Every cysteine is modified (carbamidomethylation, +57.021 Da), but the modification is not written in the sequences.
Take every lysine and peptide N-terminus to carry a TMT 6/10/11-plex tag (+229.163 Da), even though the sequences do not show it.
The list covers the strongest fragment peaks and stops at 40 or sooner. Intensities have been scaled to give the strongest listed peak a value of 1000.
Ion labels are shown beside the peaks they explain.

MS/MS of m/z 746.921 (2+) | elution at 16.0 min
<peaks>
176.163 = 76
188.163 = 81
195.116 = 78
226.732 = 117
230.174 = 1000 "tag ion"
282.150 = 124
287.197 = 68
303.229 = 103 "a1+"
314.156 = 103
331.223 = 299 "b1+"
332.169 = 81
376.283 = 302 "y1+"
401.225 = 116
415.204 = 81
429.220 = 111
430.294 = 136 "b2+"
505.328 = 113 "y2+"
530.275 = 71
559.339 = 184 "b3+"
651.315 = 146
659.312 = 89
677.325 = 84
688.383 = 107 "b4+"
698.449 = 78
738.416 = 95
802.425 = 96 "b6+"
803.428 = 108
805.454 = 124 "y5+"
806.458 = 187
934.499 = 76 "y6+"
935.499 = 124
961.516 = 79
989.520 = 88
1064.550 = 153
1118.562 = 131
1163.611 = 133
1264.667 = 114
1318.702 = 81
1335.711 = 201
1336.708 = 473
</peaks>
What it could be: {"TVEEGGWEK": 0.99}
Modified residues: only the fixed ones
Chemical formula: C61[13C]8H107N13[15N]2O21
Calculated monoisotopic mass: 1491.7975 Da
Explained intensity: 42%
Residues whose order the peaks leave open: none

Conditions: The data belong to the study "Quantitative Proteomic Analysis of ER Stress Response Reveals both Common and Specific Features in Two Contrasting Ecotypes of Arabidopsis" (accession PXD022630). The sample originates from Arabidopsis thaliana. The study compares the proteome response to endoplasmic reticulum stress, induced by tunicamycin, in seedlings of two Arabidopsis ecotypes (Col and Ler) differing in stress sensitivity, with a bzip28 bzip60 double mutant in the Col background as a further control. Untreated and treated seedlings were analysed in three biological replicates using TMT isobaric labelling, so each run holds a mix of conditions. Sample conditions: material: whole seedlings. Digested with trypsin. Data were collected with HCD fragmentation on Q Exactive.